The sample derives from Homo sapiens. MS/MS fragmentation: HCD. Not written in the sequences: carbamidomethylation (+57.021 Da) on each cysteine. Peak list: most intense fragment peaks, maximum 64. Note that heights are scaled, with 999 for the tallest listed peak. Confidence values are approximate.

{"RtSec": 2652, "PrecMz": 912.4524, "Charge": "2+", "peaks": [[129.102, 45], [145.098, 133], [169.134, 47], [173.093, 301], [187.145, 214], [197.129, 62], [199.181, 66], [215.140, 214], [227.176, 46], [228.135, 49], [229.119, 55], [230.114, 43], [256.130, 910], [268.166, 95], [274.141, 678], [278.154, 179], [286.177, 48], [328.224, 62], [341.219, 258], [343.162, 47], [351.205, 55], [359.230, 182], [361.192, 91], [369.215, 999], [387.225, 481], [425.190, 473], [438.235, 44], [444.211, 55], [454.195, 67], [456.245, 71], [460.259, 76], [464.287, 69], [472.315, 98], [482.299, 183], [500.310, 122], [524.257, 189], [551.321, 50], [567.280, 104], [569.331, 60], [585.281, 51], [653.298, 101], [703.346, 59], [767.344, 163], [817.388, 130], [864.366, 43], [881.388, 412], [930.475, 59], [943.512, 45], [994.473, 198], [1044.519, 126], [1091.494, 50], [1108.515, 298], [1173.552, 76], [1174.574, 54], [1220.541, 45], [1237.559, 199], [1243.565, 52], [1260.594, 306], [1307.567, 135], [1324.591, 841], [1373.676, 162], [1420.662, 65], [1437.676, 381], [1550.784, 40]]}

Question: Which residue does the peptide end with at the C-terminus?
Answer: Lysine (K)

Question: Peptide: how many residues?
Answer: 16 residues long.

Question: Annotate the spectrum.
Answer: 278.154 is y2 +MK, 425.190 is y3 +M(ox), 524.257 is y4 +V, 653.298 is y5 +E, 767.344 is y6 +N, 881.388 is y7 +N, 994.473 is y8 +L, 1108.515 is y9 +N, 1237.559 is y10 +E, 1324.591 is y11 +S, 1437.676 is y12 +I, 173.093 is b2 +TA, 274.141 is b3 +T, 387.225 is b4 +I, 500.310 is b5 +I, 943.512 is b9, 129.102 is y1-H2O, 361.192 is y3-CH4SO, 460.259 is y4-CH4SO, 703.346 is y6-CH4SO, 817.388 is y7-CH4SO, 864.366 is y7-NH3, 930.475 is y8-CH4SO, 1044.519 is y9-CH4SO, 1091.494 is y9-NH3, 1173.552 is y10-CH4SO, 1220.541 is y10-NH3, 1260.594 is y11-CH4SO, 1307.567 is y11-NH3, 1373.676 is y12-CH4SO, 1420.662 is y12-NH3, 256.130 is b3-H2O, 369.215 is b4-H2O, 482.299 is b5-H2O, 569.331 is b6-H2O, 145.098 is a2, 359.230 is a4, 472.315 is a5, 187.145 is int TI-CO, 197.129 is int TI-H2O, 199.181 is int II-CO, 215.140 is int TI, 227.176 is int II, 228.135 is int NL, 229.119 is int EV, 268.166 is int ATI-H2O, 286.177 is int ATI, 328.224 is int TII, 343.162 is int NEV, 444.211 is int ISEN

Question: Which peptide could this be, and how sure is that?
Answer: TATIISENLNNEVM(ox)MK
Confidence: probable
Alternative assignments: none

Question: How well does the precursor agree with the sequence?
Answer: The m/z calculates to 912.4475, so the error is +5.3 ppm.

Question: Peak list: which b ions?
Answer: b2, b3, b4, b5 and b9.